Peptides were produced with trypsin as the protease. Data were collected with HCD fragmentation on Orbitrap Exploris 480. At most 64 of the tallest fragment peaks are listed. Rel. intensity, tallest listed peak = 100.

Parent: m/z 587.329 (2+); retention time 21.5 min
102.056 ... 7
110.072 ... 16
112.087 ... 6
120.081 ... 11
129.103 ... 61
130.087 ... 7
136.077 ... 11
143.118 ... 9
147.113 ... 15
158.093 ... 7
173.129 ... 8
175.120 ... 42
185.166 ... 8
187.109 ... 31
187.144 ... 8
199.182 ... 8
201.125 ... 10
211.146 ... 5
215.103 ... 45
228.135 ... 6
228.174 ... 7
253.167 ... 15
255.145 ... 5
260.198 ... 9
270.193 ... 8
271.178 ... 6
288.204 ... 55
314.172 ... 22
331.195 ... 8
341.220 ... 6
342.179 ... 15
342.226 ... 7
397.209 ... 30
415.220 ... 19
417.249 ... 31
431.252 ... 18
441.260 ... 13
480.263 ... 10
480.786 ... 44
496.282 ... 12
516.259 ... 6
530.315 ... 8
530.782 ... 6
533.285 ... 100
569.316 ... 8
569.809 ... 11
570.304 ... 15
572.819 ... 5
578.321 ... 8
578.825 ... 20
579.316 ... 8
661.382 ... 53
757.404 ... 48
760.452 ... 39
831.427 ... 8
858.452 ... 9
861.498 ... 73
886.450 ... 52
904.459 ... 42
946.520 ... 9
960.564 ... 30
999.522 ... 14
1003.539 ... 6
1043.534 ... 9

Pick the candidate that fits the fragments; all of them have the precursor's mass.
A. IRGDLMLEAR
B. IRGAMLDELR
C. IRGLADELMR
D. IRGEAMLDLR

B = IRGAMLDELR. Totals of matched b and y ions: 5 for A, 9 for B, 5 for C and 7 for D.

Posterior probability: 0.99
Peak labels:
288.204: y2+
886.450: b8+
757.404: b7+
904.459: y8+
175.120: y1+
417.249: y3+
415.220: y7-H2O++
253.167: b2-NH3+
999.522: b9+
858.452: a8+
1043.534: y9-NH3+
270.193: b2+
578.321: precursor-H2O++
158.093: y1-NH3+
102.056: E immonium
112.087: R-NH3 immonium
271.178: y2-NH3+
530.782: y9++